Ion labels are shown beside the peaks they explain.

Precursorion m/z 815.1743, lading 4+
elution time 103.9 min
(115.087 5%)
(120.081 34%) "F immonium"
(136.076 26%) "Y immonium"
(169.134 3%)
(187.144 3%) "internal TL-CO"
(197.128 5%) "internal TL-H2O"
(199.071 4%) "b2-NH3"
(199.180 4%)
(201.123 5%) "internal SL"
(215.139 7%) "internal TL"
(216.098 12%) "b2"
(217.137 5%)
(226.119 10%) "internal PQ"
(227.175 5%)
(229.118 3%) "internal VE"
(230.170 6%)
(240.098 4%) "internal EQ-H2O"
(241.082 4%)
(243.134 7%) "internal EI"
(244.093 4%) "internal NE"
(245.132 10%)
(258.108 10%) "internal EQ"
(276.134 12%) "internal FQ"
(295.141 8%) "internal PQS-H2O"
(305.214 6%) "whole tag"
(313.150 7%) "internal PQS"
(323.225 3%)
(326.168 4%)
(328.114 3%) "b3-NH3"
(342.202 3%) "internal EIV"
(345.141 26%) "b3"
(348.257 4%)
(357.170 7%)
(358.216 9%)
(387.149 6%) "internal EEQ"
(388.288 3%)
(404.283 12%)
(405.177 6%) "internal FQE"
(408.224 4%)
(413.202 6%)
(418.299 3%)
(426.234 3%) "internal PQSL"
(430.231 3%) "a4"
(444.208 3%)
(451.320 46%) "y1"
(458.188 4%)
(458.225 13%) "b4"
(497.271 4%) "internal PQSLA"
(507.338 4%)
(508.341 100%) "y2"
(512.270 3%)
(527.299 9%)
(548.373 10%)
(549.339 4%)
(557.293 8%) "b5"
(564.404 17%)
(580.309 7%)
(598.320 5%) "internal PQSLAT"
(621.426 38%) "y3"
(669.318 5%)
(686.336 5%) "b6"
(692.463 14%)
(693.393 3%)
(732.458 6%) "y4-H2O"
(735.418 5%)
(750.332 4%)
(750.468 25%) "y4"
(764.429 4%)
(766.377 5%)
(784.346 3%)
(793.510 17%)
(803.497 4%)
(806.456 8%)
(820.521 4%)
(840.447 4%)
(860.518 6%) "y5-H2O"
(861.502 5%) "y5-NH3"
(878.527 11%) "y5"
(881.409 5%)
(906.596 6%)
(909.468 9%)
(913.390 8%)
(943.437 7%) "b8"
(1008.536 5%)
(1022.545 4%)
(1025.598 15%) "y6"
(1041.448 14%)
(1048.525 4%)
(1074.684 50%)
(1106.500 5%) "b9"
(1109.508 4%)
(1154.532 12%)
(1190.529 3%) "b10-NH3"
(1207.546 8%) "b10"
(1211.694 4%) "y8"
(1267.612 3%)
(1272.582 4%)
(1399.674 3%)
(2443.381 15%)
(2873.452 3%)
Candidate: TNEIVEEQYTPQSLATLESVFQELGK(tmtpro)
Assignment confidence: 99%
Mods: a TMTpro tag on K26 | Elemental formula: C138[13C]7H230N32[15N]2O50 | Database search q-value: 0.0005 | Measured neutral mass: 3256.668 Da | Residues the ladder does not order: T1-N2, E7-Q8, P11-E18, S19-V20

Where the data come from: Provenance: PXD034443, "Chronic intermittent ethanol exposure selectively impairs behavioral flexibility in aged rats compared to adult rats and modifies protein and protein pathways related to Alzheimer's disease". The sample was obtained from Rattus norvegicus. Recorded for this sample: material: hippocampus; time: young adult (8 weeks old at start); tmt mix: ethanol gavage and water gavage rats; fraction: 20. The digestion used trypsin. The mass spectrometer was Q Exactive HF.